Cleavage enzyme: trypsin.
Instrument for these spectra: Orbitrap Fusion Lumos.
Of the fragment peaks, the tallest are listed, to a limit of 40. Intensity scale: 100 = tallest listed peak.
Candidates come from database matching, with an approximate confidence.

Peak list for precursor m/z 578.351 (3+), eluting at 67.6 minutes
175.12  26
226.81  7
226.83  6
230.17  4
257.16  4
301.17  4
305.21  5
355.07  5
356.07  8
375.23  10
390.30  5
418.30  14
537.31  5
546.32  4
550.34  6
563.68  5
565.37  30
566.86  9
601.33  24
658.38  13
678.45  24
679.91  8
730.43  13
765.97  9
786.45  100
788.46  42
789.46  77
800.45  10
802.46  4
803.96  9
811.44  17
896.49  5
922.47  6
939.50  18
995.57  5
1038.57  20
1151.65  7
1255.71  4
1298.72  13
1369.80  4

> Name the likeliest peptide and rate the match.
(tmtpro)-LFIVQARPETVR (almost certain, 99%)

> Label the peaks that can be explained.
* 175.12 = y1
* 257.16 = y2-NH3
* 301.17 = y5++
* 305.21 = intact tag
* 375.23 = y3
* 390.30 = a1
* 418.30 = b1
* 565.37 = b2
* 566.86 = b7++
* 601.33 = y5
* 658.38 = y11++
* 678.45 = b3
* 679.91 = b9++
* 730.43 = b10++
* 811.44 = y7-NH3
* 939.50 = y8-NH3
* 1038.57 = y9-NH3
* 1151.65 = y10-NH3
* 1298.72 = y11-NH3

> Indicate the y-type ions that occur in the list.
y1, y3, y5 and y11.

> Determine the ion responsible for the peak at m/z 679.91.
The m/z 679.91 peak is b9++, meaning the first 9 residues (LFIVQARPE), charge 2+.

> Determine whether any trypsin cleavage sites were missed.
None present.

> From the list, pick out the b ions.
b1, b2, b3, b7, b9 and b10.